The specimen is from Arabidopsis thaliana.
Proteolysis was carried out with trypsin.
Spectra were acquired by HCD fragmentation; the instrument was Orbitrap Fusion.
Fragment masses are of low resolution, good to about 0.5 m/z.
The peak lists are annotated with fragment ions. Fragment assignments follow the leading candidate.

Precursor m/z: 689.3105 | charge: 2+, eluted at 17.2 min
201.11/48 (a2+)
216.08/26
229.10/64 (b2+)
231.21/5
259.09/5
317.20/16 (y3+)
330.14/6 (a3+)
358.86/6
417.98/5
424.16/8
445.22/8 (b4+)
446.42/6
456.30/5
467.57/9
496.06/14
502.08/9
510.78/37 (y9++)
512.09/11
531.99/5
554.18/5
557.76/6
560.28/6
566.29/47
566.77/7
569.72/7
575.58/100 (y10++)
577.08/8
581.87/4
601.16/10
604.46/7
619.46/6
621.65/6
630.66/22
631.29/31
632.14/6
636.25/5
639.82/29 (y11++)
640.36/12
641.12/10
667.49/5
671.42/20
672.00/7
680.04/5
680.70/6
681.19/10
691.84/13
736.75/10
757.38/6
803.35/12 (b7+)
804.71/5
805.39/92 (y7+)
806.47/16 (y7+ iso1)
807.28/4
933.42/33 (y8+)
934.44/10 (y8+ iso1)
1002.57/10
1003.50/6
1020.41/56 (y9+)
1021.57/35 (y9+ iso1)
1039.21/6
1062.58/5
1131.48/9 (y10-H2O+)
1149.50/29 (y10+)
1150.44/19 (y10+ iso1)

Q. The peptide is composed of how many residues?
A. 12 residues.

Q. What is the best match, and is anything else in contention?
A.
#1 VEESKDDEEAAR (very strong, 99%)